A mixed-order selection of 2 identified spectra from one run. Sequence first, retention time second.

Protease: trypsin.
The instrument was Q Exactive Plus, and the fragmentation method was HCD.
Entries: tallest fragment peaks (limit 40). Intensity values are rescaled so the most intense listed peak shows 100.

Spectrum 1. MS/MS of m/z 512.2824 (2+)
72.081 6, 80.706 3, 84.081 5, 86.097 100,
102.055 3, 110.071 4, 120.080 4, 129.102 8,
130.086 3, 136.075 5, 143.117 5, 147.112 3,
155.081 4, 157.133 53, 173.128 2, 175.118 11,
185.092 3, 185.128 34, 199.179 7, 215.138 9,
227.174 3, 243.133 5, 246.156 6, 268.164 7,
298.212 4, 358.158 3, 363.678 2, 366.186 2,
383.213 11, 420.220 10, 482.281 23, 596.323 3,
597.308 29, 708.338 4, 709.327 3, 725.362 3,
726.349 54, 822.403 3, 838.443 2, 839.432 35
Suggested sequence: ALIEN(deam)VHAR
Estimated confidence: 99%
Other possibilities: none in contention
Annotation:
72.081 6 Imm-V, 80.706 3 unknown, 84.081 5 unknown, 86.097 100 Imm-L/I,
102.055 3 Imm-E, 110.071 4 Imm-H, 120.080 4 unknown, 129.102 8 unknown,
130.086 3 unknown, 136.075 5 unknown, 143.117 5 unknown, 147.112 3 unknown,
155.081 4 unknown, 157.133 53 a2, 173.128 2 unknown, 175.118 11 y1,
185.092 3 unknown, 185.128 34 b2, 199.179 7 int. LI-CO, 215.138 9 int. IE-CO,
227.174 3 int. LI, 243.133 5 int. IE, 246.156 6 y2, 268.164 7 unknown,
298.212 4 b3, 358.158 3 int. IEN(deam), 363.678 2 y6²⁺, 366.186 2 y3-NH3,
383.213 11 y3, 420.220 10 y7²⁺, 482.281 23 y4, 596.323 3 unknown,
597.308 29 y5, 708.338 4 y6-H2O, 709.327 3 y6-NH3, 725.362 3 unknown,
726.349 54 y6, 822.403 3 y7-NH3, 838.443 2 unknown, 839.432 35 y7
RT: 33.9 min

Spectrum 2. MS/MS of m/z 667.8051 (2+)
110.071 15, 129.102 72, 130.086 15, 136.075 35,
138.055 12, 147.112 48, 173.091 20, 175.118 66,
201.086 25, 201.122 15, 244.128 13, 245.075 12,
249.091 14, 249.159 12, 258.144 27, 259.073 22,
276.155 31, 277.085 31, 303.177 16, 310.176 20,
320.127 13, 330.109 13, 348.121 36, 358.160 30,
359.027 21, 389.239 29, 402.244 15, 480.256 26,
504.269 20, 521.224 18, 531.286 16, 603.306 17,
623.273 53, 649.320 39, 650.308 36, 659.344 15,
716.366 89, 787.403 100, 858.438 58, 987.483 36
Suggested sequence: AEM(ox)EAAGQEVQR
Estimated confidence: 99%
Other possibilities: none in contention
Annotation:
110.071 15 unknown, 129.102 72 unknown, 130.086 15 unknown, 136.075 35 unknown,
138.055 12 unknown, 147.112 48 unknown, 173.091 20 a2, 175.118 66 y1,
201.086 25 b2, 201.122 15 unknown, 244.128 13 unknown, 245.075 12 unknown,
249.091 14 int. EM(ox)-CO, 249.159 12 unknown, 258.144 27 unknown, 259.073 22 int. EM(ox)-H2O,
276.155 31 unknown, 277.085 31 int. EM(ox), 303.177 16 y2, 310.176 20 unknown,
320.127 13 a3, 330.109 13 b3-H2O, 348.121 36 b3, 358.160 30 unknown,
359.027 21 unknown, 389.239 29 unknown, 402.244 15 y3, 480.256 26 unknown,
504.269 20 unknown, 521.224 18 unknown, 531.286 16 y4, 603.306 17 unknown,
623.273 53 y11-H2O²⁺, 649.320 39 unknown, 650.308 36 unknown, 659.344 15 y5,
716.366 89 y6, 787.403 100 y7, 858.438 58 y8, 987.483 36 y9
RT: 12.9 min